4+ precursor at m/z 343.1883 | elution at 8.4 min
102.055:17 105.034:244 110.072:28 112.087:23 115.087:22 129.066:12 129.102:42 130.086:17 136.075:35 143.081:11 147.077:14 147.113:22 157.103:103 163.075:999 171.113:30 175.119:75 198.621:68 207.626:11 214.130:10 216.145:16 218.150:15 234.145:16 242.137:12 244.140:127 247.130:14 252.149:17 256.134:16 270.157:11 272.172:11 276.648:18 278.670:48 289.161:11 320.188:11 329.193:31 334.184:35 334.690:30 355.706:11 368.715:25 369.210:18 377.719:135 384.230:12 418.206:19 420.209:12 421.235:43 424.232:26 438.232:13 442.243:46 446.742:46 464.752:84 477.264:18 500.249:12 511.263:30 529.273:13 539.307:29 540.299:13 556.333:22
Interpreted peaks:
- y1 +R, 175.119
- y4 +PQR, 556.333
- y4++, 278.670
- y5++ +T, 329.193
- y6++ +P, 377.719
- y6+++, 252.149
- y7++ +S, 421.235
- y8++ +S, 464.752
- b2 +RS, 244.140
- b4 +PT, 442.243
- b5 +S, 529.273
- y4-NH3, 539.307
- y4-NH3++, 270.157
- y5-H2O++, 320.188
- y6-H2O++, 368.715
- y6-NH3++, 369.210
- b4-H2O, 424.232
- b5-H2O, 511.263
- b5-H2O++, 256.134
- a2, 216.145
- imm R-NH3, 112.087
Top hit: RSPTSSPTPQRR, secure
Modified residues: none
Cleavages seen: 7 of 11
Protein: Dynamin-1 (Dnm1, P39053)
Taxon: Mus musculus
Measured neutral mass: 1368.724 Da
Stretches of unproven order: R1-S2, P3-T4, P9-R11

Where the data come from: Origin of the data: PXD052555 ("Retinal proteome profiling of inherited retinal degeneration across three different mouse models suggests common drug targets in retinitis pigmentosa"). Organism: Mus musculus. Retinal proteomes of inherited retinal degeneration mouse models were compared with age- and sex-matched wild-type mice to find shared disease pathways and possible drug targets in retinitis pigmentosa. This set holds the rd10 cohort reared in darkness to postnatal day 28, then moved to cyclic light and sampled at postnatal day 38, with 6 rd10 and 6 wild-type retinas analysed by data-dependent acquisition. Experimental condition: material: retina; genotype: Pde6b rd10 homozygous; health: retinitis pigmentosa model; time: postnatal day 38; setting: dark rearing to postnatal day 28, then cyclic light rearing for 9 days; sex: female. The protein sample was treated with trypsin for digestion. For these measurements the instrument was Q Exactive and fragmentation was done by HCD.